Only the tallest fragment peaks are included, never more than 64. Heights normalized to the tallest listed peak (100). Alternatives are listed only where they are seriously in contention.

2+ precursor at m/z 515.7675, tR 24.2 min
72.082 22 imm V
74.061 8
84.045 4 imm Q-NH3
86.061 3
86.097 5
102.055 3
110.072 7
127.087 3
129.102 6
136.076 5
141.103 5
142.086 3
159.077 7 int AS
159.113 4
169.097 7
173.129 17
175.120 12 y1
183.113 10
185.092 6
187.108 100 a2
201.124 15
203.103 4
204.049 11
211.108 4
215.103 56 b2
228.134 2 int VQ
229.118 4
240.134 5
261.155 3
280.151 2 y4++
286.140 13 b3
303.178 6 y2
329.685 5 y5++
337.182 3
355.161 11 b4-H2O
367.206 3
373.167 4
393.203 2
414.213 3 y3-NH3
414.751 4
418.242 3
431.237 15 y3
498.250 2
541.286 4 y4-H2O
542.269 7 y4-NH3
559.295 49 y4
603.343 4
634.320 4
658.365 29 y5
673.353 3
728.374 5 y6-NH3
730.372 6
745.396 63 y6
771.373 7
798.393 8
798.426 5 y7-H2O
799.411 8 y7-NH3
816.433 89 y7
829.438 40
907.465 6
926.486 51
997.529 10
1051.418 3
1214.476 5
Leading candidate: DVASVQQQR
How sure: 0.99
Elemental formula: C41H71N15O16 | Precursor mass error: +0.1 ppm | Share of listed intensity explained: 63% | Protein: Perilipin-3 (PLIN3, O60664) | Neutral mass: 1029.520 Da | Order taken from the database: D1-V2

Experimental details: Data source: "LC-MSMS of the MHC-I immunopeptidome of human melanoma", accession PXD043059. Source organism: Homo sapiens. Recorded for this sample: extract: MHC class I immunoprecipitated peptides. Take into account that no protease digestion was applied to these peptides. Instrument for these spectra: orbitrap.